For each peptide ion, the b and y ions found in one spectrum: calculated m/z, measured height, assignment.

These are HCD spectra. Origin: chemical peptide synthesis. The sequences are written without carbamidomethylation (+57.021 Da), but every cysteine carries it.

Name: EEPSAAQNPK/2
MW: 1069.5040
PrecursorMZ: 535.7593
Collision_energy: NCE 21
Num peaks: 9
244.1656 10 y2
259.0925 80 b2
358.2085 20 y3
406.7167 999 y8(2+)
486.2671 30 y4
557.3042 70 y5
628.3413 30 y6
715.3734 30 y7
812.4261 160 y8

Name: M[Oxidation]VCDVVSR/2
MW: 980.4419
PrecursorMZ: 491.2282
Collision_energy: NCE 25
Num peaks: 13
175.1190 35 y1
247.1111 259 b2
262.1510 153 y2
361.2194 200 y3
368.1763 82 y6(2+)
407.1418 94 b3
460.2878 106 y4
522.1687 47 b4
575.3148 247 y5
621.2371 47 b5
720.3055 24 b6
735.3454 999 y6
834.4138 94 y7

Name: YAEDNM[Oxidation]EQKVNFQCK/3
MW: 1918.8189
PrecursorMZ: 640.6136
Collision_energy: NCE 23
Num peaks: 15
235.1077 330 b2
307.1435 20 y2
364.1503 50 b3
462.2420 30 y7(2+)
526.2713 30 y8(2+)
582.2704 40 y4
590.7926 20 y9(2+)
664.3103 30 y10(2+)
669.7852 20 b11(2+)
696.3134 70 y5
721.3318 130 y11(2+)
778.8452 250 y12(2+)
795.3818 30 y6
843.3665 999 y13(2+)
878.8851 470 y14(2+)

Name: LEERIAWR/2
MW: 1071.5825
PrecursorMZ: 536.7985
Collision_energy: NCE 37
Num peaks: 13
175.1190 450 y1
243.1339 170 b2
351.2139 280 y5(2+)
361.1983 90 y2
372.1765 20 b3
415.7352 999 y6(2+)
432.2354 210 y3
480.2565 40 y7(2+)
528.2776 250 b4
545.3195 250 y4
641.3617 40 b5
712.3988 170 b6
898.4781 90 b7

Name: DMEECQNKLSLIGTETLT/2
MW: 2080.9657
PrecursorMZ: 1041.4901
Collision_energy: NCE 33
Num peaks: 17
120.0655 103 y1
233.1496 459 y2
247.0747 804 b2
334.1973 172 y3
376.1173 896 b3
505.1599 620 b4
618.2552 712 b10(2+)
665.1906 287 b5
674.7972 310 b11(2+)
731.3392 241 b12(2+)
734.3931 230 y7
793.2491 333 b6
1035.3870 402 b8
1148.4711 999 b9
1235.5031 896 b10
1348.5872 873 b11
1461.6713 402 b12

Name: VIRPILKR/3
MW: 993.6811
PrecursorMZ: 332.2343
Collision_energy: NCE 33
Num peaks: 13
175.1190 549 y1
185.1341 20 b3(2+)
213.1598 10 b2
303.2139 180 y2
313.7210 90 y5(2+)
369.2609 70 b3
391.7716 250 y6(2+)
416.2980 180 y3
448.3136 999 y7(2+)
466.3136 30 b4
529.3820 70 y4
579.3977 50 b5
626.4348 519 y5

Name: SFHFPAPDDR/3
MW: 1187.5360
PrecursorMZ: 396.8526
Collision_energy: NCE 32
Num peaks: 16
175.1190 370 y1
235.1077 30 b2
251.6164 370 y4(2+)
260.1212 40 b4(2+)
290.1459 999 y2
308.6476 60 b5(2+)
335.6614 10 y6(2+)
344.1661 20 b6(2+)
372.1666 619 b3
405.1729 370 y3
502.2256 869 y4
519.2350 350 b4
573.2627 50 y5
616.2878 40 b5
670.3155 40 y6
687.3250 30 b6

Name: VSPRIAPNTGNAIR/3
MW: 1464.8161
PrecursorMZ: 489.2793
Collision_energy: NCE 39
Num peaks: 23
175.1190 819 y1
187.1077 280 b2
288.2030 170 y2
312.6950 30 b6(2+)
359.2401 260 y3
361.2214 30 b7(2+)
418.2429 20 b8(2+)
421.7276 50 y8(2+)
440.2616 150 b4
473.2831 330 y4
530.3045 619 y5
553.3456 100 b5
591.8387 50 y11(2+)
624.3828 410 b6
631.3522 509 y6
640.3651 999 y12(2+)
683.8811 460 y13(2+)
745.3951 180 y7
835.4785 170 b8
842.4479 210 y8
913.4850 80 y9
993.5476 20 b10
1026.5691 80 y10

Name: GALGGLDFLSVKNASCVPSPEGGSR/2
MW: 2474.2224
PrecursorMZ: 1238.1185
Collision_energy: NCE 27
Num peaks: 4
786.3741 999 y8
946.4702 333 y18(2+)
1317.5852 333 y13
1445.6802 333 y14

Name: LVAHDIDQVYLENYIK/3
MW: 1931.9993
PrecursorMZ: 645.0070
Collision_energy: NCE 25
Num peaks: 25
147.1128 100 y1
213.1598 50 b2
260.1969 60 y2
382.7005 40 b7(2+)
390.2185 60 y6(2+)
423.2602 20 y3
446.7298 290 b8(2+)
471.7502 250 y7(2+)
496.2640 200 b9(2+)
521.2844 40 y8(2+)
536.2827 10 b5
537.3031 110 y4
577.7957 90 b10(2+)
634.3377 60 b11(2+)
649.3668 60 b6
666.3457 480 y5
764.3937 160 b7
779.4298 649 y6
837.4121 50 b14(2+)
860.9307 30 y14(2+)
892.4523 779 b8
942.4931 999 y7
991.5208 579 b9
1041.5615 110 y8
1154.5841 110 b10

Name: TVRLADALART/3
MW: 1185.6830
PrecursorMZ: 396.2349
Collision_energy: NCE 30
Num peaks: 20
120.0655 120 y1
201.1234 50 b2
230.6475 60 y4(2+)
271.1765 20 b5(2+)
276.1666 70 y2
328.6899 40 b6(2+)
347.2037 999 y3
357.2245 100 b3
460.2878 519 y4
470.3085 80 b4
493.7907 350 y9(2+)
531.3250 240 y5
534.3196 30 b10(2+)
541.3456 90 b5
543.3250 210 y10(2+)
646.3519 170 y6
656.3726 669 b6
717.3890 20 y7
727.4097 310 b7
830.4730 20 y8

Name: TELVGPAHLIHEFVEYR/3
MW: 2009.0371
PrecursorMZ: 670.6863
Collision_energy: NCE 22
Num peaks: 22
175.1190 10 y1
231.0975 440 b2
338.1823 80 y2
344.1816 380 b3
443.2500 140 b4
490.2352 30 y7(2+)
500.2715 50 b5
566.2933 20 y4
584.8273 30 b11(2+)
603.3193 10 y9(2+)
649.3486 40 b12(2+)
713.3617 30 y5
722.8828 20 b13(2+)
755.8937 260 y12(2+)
784.4044 999 y13(2+)
833.9387 529 y14(2+)
836.9383 80 b15(2+)
842.4043 30 y6
890.4807 490 y15(2+)
955.0020 10 y16(2+)
979.4632 20 y7
1092.5472 10 y8

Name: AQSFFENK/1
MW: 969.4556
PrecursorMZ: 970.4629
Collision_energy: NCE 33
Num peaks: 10
147.1128 100 y1
200.1030 100 b2
261.1557 609 y2
287.1350 999 b3
390.1983 320 y3
434.2034 659 b4
537.2667 609 y4
581.2719 190 b5
684.3351 400 y5
710.3144 100 b6

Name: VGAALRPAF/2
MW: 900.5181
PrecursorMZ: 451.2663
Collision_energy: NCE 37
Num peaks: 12
157.0972 370 b2
166.0863 60 y1
228.1343 120 b3
237.1234 20 y2
299.1714 10 b4
334.1761 220 y3
490.2773 120 y4
568.3566 20 b6
603.3613 300 y5
674.3984 350 y6
745.4355 300 y7
802.4570 999 y8